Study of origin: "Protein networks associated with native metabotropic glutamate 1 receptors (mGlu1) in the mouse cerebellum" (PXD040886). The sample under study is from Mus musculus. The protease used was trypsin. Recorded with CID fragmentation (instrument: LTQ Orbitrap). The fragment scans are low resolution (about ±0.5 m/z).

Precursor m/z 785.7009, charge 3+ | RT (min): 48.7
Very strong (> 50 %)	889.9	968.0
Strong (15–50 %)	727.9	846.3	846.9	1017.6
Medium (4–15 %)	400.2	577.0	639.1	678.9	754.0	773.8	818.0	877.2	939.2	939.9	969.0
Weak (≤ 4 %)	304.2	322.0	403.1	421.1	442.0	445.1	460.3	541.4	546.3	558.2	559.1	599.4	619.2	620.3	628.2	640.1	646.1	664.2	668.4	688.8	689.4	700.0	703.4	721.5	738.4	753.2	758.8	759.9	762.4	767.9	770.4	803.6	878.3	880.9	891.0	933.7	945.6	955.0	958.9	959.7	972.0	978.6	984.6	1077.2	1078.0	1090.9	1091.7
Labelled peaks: y4 at 400.2, y11²⁺ at 639.1, y12²⁺ +V at 688.8, y13²⁺ +E at 753.2, y14²⁺ +E at 818.0, y15²⁺ +G at 846.3, y16²⁺ +S at 889.9, y17²⁺ +V at 939.2, y18²⁺ +G at 968.0, y19²⁺ +V at 1017.6, y20³⁺ +F at 727.9, b3 +SSF at 322.0, b4 +V at 421.1, b6 +GV at 577.0, b7 +S at 664.2, b4-H2O at 403.1, b6-H2O at 559.1
Sequence: SSFVGVSGEEVWFDEKGDAPGR, 99%
Modifications: none | Formula: C104H151N27O36 | Calculated monoisotopic mass: 2354.0815 Da | Explained intensity: 70% | Backbone bonds with an ion: 11 of 21 | From protein: Metabotropic glutamate receptor 1 (Grm1, P97772) | Precursor neutral mass: 2354.081 Da